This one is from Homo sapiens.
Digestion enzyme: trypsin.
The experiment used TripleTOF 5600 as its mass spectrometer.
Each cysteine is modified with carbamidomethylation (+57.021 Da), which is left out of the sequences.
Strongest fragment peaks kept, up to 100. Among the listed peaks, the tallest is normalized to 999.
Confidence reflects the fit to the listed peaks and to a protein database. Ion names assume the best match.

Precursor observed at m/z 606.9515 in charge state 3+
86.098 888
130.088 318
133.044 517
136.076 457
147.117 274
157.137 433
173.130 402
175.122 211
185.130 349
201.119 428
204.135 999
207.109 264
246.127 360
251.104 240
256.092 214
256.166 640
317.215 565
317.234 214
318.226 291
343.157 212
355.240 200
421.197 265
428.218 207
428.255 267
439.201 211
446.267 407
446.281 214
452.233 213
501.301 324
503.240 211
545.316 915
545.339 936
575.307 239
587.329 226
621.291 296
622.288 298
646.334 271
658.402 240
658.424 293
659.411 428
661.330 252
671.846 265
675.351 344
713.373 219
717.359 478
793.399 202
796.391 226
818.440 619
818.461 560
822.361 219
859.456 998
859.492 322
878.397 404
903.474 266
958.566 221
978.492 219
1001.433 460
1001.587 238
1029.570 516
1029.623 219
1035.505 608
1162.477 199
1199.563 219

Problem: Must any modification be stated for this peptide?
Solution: None.

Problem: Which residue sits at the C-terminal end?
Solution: It is lysine (K).

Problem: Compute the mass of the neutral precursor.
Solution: Using (m/z − 1.00728) × 3, the mass is 1817.833 Da.

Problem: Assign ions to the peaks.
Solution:
mz,ion
204.135,y2
317.215,y3
446.267,y4
545.339,y5
658.424,y6
818.440,y7
978.492,y8
1035.505,y9
621.291,b6
130.088,y1-17
428.255,y4-18
173.130,a2
86.098,Imm-L/I
133.044,Imm-C(cam)
136.076,Imm-Y

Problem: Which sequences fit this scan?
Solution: ISFGTDYGCCIVELGK
Certainty: confident
Runners-up: none in contention

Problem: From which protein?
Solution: Exosome complex component RRP45 (EXOSC9, Q06265), residues 37 to 52.

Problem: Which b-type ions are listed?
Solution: b6.